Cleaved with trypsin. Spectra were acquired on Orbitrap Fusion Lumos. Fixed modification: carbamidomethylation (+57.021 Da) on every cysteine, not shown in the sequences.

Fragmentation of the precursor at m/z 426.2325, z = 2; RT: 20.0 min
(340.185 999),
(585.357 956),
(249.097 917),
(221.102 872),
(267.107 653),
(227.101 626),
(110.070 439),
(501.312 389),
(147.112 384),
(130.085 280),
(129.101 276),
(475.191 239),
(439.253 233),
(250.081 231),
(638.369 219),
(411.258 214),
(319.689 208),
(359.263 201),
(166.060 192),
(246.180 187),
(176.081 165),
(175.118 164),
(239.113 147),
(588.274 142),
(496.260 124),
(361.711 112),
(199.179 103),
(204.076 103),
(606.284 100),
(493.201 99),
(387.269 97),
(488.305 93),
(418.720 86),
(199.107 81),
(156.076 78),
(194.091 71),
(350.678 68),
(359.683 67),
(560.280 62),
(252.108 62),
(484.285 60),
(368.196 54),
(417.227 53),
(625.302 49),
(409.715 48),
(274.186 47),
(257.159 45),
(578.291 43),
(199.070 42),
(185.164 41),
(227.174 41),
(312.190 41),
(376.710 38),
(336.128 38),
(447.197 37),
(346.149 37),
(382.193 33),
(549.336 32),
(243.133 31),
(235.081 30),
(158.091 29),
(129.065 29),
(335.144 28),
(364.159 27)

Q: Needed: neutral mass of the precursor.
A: 850.450 Da, the result of (m/z minus 1.00728) times 2.

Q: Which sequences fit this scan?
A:
* EHPELVK, probability 99%

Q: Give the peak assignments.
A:
340.185  internal PEL
585.357  y(5)
249.097  b(2)-H2O
267.107  b(2)
227.101  internal PE
110.070  imm(H)
147.112  y(1)
130.085  y(1)-NH3
129.101  y(1)-H2O
475.191  b(4)-H2O
439.253  internal PELV
359.263  y(3)
246.180  y(2)
239.113  a(2)
588.274  b(5)-H2O
361.711  y(6)++
606.284  b(5)
493.201  b(4)
488.305  y(4)
199.107  internal PE-CO
417.227  prec-H2O++
578.291  a(5)
346.149  b(3)-H2O
243.133  internal EL
364.159  b(3)

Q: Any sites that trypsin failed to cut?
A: None present.

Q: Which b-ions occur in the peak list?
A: b2, b3, b4 and b5.